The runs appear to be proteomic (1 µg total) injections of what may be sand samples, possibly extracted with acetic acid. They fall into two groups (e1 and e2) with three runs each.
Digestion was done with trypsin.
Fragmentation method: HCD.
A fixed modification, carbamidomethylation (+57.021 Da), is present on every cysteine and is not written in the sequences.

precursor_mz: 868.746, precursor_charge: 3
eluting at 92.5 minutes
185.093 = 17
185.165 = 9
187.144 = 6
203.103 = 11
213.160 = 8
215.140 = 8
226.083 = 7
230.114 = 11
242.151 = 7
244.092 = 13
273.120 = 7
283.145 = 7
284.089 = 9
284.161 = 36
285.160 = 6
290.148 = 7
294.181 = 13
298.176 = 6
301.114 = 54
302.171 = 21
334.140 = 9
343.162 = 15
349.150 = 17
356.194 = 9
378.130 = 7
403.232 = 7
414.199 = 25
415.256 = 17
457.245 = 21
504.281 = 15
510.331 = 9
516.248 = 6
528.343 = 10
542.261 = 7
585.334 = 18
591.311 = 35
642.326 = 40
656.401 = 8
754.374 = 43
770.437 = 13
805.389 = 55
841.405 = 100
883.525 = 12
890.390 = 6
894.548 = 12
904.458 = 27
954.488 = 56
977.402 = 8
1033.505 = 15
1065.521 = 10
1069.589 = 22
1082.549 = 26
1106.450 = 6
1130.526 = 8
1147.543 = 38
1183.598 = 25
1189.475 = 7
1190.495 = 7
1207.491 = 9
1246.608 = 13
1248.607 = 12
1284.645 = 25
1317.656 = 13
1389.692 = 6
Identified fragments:
* 290.148 = y2 +DR
* 403.232 = y3 +L
* 504.281 = y4 +T
* 591.311 = y5 +S
* 754.374 = y6 +Y
* 841.405 = y7 +S
* 954.488 = y8 +L
* 1082.549 = y9 +Q
* 1183.598 = y10 +T
* 1284.645 = y11 +T
* 301.114 = b3 +NGE
* 414.199 = b4 +L
* 977.402 = b8
* 1106.450 = b9 +E
* 1207.491 = b10 +T
* 1065.521 = y9-17
* 284.089 = b3-17
* 1189.475 = b10-18
* 273.120 = a3
* 187.144 = int(TL-28)
* 215.140 = int(TL)
* 230.114 = int(TQ)
* 242.151 = int(QL)
* 378.130 = int(FDD)
Candidate: NGELFDDWETLTTQLSYSTLDR
Est. probability: 0.99
PTMs: none
Chemical formula: C114H170N28O42
Calculated mass: 2603.2027 Da
Likely co-fragmented peptide: TTVLLQNIADFAAVNEVYGQYFK/3 at m/z 868.79, with b2 203.103, y2 294.181, b3 302.171, b4 415.256, y3 457.245, b5 528.343, y5 642.326, b6 656.401, b7 770.437, y6 805.389, b8 883.525, y7 904.458, y8 1033.505, b10 1069.589, y9 1147.543, y10 1246.608, y11 1317.656